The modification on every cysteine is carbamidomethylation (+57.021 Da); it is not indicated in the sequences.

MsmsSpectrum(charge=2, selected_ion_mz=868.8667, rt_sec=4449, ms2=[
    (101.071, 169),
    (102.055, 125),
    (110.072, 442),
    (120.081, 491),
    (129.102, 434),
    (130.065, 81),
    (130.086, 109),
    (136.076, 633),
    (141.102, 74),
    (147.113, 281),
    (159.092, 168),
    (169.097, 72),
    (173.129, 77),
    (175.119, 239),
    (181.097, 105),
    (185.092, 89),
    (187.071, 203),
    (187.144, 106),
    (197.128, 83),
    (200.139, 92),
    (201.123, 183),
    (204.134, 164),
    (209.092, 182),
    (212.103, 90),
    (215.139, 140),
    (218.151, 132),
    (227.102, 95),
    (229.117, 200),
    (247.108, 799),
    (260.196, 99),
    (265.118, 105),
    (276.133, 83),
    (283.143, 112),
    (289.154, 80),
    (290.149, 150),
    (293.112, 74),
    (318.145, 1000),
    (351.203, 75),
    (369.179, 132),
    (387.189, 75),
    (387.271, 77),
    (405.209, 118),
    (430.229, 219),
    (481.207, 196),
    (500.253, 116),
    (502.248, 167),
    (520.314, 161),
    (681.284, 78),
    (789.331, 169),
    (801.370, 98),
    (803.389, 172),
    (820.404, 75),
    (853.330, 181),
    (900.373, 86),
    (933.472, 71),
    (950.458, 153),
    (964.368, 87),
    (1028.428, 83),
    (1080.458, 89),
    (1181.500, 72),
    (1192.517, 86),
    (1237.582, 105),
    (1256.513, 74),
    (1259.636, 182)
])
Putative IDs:
#1 (+27.99)-FAAYFQQGDM(+15.99)ESNGK | high, 90%
Formula: C75H105N19O27S
Precursor mass error: +2.3 ppm
Cleavages seen: 8 of 14
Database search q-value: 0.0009
Protein: Glucose-6-phosphate isomerase (GPI, P06744)
Location: 348-362
Measured neutral mass: 1735.719 Da
Stretches of unproven order: F1-A2, F5-Q7, G8-D9, M10-E11, S12-N13
Peak assignments: 147.113 y1; 204.134 y2; 405.209 y4; 681.284 y6; 853.330 y8; 1256.513 y11; 247.108 b2; 318.145 b3; 481.207 b4; 129.102 y1-H2O; 130.086 y1-NH3; 789.331 y8-CH4SO; 964.368 y9-NH3; 1192.517 y11-CH4SO; 290.149 a3; 101.071 immonium Q; 102.055 immonium E; 120.081 immonium F; 136.076 immonium Y

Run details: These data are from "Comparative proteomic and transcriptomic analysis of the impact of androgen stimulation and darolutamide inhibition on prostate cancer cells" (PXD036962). Source organism: Homo sapiens. Sample details: strain: VCaP; material: prostate cancer cell line. Digested with trypsin. The instrument was Q Exactive Plus, and the fragmentation method was HCD.